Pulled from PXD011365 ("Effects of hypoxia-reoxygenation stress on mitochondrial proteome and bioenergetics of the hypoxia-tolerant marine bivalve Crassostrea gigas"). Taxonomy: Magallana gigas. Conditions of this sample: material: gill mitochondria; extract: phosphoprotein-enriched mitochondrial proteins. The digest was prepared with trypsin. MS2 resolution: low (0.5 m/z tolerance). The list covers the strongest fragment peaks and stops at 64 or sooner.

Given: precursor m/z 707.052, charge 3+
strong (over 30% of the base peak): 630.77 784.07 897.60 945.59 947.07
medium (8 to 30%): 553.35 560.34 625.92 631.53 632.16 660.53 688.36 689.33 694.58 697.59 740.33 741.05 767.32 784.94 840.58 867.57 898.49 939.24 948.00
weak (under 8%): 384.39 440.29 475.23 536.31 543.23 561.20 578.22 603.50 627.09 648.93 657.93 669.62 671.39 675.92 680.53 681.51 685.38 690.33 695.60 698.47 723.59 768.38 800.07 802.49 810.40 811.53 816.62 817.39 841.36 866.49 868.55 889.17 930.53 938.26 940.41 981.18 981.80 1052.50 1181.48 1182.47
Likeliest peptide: ILVNLSC[Carbamidomethyl]NPELVPHMLAAK
Certainty: 99%
Modifications: carbamidomethylation on C7 | Formula: C94H159N25O26S2 | Matched intensity: 32% | Bonds covered: 9 of 18
Fragment assignments: 784.07 [y14++], 947.07 [y17++], 897.60 [y16++], 840.58 [y15++], 767.32 [y7+], 660.53 [y12++], 553.35 [b5+], 740.33 [y13++], 603.50 [y11++], 768.38 [y7+ iso1], 866.49 [y8+], 440.29 [b4+], 536.31 [b5-NH3+]